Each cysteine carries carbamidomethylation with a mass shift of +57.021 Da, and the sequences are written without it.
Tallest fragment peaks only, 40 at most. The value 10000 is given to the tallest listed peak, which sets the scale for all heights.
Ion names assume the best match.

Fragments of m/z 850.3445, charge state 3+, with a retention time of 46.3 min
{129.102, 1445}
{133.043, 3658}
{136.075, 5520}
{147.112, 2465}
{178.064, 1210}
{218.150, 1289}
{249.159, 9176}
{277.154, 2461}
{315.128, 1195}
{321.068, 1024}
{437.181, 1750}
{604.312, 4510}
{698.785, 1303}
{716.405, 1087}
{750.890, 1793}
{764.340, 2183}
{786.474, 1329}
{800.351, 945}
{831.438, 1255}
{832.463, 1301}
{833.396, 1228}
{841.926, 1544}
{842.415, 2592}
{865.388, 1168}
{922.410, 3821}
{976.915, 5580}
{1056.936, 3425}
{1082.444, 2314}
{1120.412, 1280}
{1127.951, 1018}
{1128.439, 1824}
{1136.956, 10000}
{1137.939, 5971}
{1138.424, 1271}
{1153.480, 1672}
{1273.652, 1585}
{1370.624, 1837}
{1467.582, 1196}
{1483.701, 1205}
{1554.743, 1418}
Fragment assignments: 129.10 [y1-H2O], 133.04 [imm C(cam)], 136.08 [imm Y], 147.11 [y1], 249.16 [a2], 277.15 [b2], 321.07 [int. CC], 437.18 [b3], 604.31 [y5], 698.79 [b11^2+], 764.34 [y6], 865.39 [y7], 922.41 [y8], 976.92 [y17^2+], 1056.94 [y18^2+], 1082.44 [y9], 1127.95 [y19-H2O^2+], 1128.44 [y19-NH3^2+], 1136.96 [y19^2+], 1153.48 [y10], 1467.58 [b12]
Suggested sequence: YICCPNRTDTDACGTCPSCIK [near certain]
Modified residues: only the fixed ones | Formula: C100H161N31O37S5 | Theoretical neutral mass: 2548.0273 Da | Mass error: -6.1 ppm | Bond coverage: 10 of 20 | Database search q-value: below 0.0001 | Measured neutral mass: 2548.012 Da
Probable second peptide in the scan: AENLSQNIDRNDLAK (2+), giving 218.15 [y2], 315.13 [b3], 716.41 [y6], 1273.65 [y11], 1370.62 [b12], 1483.70 [b13], 1554.74 [b14]

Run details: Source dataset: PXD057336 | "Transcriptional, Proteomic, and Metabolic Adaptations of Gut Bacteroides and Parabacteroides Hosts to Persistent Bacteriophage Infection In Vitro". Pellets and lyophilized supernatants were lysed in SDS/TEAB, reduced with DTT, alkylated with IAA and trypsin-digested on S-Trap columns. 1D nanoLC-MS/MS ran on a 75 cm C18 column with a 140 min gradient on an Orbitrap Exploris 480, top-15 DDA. Proteins were proteolysed with trypsin. Which instrument and fragmentation? Orbitrap Exploris 480 and HCD.